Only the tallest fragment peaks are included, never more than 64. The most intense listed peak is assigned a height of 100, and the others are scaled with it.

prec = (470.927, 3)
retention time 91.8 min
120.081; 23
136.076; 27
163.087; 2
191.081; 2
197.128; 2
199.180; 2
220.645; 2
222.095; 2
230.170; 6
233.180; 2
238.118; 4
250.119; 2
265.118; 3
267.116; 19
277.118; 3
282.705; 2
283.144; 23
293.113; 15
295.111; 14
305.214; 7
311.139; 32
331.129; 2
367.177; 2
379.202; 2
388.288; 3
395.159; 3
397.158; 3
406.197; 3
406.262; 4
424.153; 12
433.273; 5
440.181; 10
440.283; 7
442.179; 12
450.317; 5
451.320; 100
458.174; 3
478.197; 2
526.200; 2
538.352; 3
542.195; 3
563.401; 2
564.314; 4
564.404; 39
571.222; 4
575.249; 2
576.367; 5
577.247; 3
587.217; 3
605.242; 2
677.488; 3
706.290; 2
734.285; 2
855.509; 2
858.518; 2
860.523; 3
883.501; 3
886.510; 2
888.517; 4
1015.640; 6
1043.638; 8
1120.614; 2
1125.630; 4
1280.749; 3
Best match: FYMYEILK(+304.21)
Confidence: 50%
Other contenders: FYMYELLK(+304.21) 50%
The sequence fits with Ile and with Leu.
Precursor neutral mass: 1409.759 Da
Explained peaks, taking the likeliest candidate:
120.081	immonium F
136.076	immonium Y
265.118	internal YE-CO
267.116	internal YM-CO
282.705	y2++
283.144	a2
293.113	internal YE
295.111	internal YM
305.214	whole tag
311.139	b2
406.197	internal YEI
424.153	internal MYE
442.179	b3
451.320	y1
458.174	internal YMY
564.404	y2
577.247	a4
587.217	internal YMYE
605.242	b4
677.488	y3
706.290	a5
734.285	b5

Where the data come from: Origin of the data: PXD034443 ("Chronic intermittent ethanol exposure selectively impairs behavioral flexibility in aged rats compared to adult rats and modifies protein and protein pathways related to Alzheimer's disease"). The sample was sourced from Rattus norvegicus. Conditions of this sample: material: hippocampus; time: young adult (8 weeks old at start); tmt mix: ethanol gavage and water gavage rats; fraction: 8. Digestion of the proteins employed trypsin. The mass spectrometer was Q Exactive HF.